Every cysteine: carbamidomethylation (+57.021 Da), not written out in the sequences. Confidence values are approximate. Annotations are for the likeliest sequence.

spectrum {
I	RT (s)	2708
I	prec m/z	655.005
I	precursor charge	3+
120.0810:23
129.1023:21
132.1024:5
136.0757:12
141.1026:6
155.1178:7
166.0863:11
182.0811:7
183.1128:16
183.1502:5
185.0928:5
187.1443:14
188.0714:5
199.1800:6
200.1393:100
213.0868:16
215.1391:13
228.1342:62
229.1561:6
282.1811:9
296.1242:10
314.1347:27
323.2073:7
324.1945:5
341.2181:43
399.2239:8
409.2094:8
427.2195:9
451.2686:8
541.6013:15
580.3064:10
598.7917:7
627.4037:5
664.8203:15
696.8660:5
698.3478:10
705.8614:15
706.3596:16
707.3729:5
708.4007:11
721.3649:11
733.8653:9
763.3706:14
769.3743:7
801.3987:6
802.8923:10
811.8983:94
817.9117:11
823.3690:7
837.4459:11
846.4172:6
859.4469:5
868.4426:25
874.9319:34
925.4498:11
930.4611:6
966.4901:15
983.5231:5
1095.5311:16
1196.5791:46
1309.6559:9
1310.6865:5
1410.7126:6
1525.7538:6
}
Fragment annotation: [(182.0811, "y1 +Y"), (451.2686, "y3 +RI"), (580.3064, "y4 +E"), (708.4007, "y5 +K"), (837.4459, "y6 +E"), (966.4901, "y7 +E"), (1095.5311, "y8 +E"), (1196.5791, "y9 +T"), (598.7917, "y9(2+)"), (1309.6559, "y10 +I"), (1410.7126, "y11 +T"), (705.8614, "y11(2+)"), (1525.7538, "y12 +D"), (763.3706, "y12(2+)"), (811.8983, "y13(2+) +P"), (541.6013, "y13(3+)"), (868.4426, "y14(2+) +L"), (228.1342, "b2 +NL"), (341.2181, "b3 +L"), (802.8923, "y13-H2O(2+)"), (323.2073, "b3-H2O"), (324.1945, "b3-NH3"), (200.1393, "a2"), (185.0928, "int PD-CO"), (187.1443, "int TI-CO"), (213.0868, "int PD"), (215.1391, "int TI"), (296.1242, "int PDT-H2O"), (314.1347, "int PDT"), (427.2195, "int LPDT"), (136.0757, "imm. Y"), (706.3596, "y11(2+)+i")]
Top hit: NLLPDTITEEEKERIY (very strong)
Modifications: none
Elemental formula: C86H139N21O31
Theoretical neutral mass: 1961.9946 Da
Share of listed intensity explained: 69%
Protein match: Serine/threonine-protein kinase SMG1 (SMG1, Q96Q15)
Organism: Homo sapiens
Precursor neutral mass: 1961.993 Da
Termini: one end was not made by the enzyme

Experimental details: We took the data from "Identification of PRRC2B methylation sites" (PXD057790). Source species: Homo sapiens. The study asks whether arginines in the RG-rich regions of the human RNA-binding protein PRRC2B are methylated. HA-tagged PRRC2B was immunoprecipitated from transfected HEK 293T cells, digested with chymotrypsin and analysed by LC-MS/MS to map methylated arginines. Sample details: strain: HEK 293T; extract: chymotrypsin digest. Digestion enzyme: chymotrypsin. Spectra were recorded on Q Exactive using HCD fragmentation.